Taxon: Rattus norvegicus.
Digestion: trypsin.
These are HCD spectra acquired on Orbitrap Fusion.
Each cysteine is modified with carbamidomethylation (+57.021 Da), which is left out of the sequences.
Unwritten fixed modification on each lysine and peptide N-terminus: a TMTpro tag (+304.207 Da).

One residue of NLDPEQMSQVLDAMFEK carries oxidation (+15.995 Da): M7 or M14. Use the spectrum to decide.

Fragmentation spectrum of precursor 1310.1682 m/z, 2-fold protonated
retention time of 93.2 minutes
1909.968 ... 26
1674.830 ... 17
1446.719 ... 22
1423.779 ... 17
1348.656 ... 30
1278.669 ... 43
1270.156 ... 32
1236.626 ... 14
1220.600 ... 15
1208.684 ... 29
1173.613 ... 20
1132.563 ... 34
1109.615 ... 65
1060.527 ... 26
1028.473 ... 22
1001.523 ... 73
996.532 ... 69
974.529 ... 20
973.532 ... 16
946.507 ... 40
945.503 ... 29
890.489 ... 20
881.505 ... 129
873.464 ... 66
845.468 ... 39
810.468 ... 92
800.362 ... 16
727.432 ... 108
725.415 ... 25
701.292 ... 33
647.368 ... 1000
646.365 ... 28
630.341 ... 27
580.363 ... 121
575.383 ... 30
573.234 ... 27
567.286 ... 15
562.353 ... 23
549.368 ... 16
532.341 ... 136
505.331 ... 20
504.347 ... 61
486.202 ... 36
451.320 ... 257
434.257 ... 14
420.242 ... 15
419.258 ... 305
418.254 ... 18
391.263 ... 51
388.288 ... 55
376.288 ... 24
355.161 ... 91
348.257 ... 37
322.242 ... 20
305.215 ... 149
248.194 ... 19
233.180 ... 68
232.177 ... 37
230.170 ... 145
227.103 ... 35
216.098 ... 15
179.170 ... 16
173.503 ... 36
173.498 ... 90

Ion evidence (y5 at 945.503, y6 at 1060.527 and b7 at 1132.563) fits M14, not M7. The modification is on M14: NLDPEQMSQVLDAM[Oxidation]FEK.

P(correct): 99%
Peak assignments:
  216.10 internal-SQ
  227.10 internal-PE
  305.22 whole tag
  355.16 internal-PEQ
  391.26 a1
  419.26 b1
  451.32 y1
  486.20 internal-PEQM
  504.35 a2
  532.34 b2
  562.35 y2-H2O
  573.23 internal-PEQMS
  580.36 y2
  630.34 b3-NH3
  647.37 b3
  701.29 internal-PEQMSQ
  727.43 y3
  810.47 y4-CH4SO
  845.47 a5
  873.46 b5
  881.51 y5-CH4SO
  945.50 y5
  973.53 a6
  996.53 y6-CH4SO
  1001.52 b6
  1060.53 y6
  1109.62 y7-CH4SO
  1132.56 b7
  1173.61 y7
  1208.68 y8-CH4SO
  1423.78 y10-CH4SO
  1446.72 b10
  1674.83 b12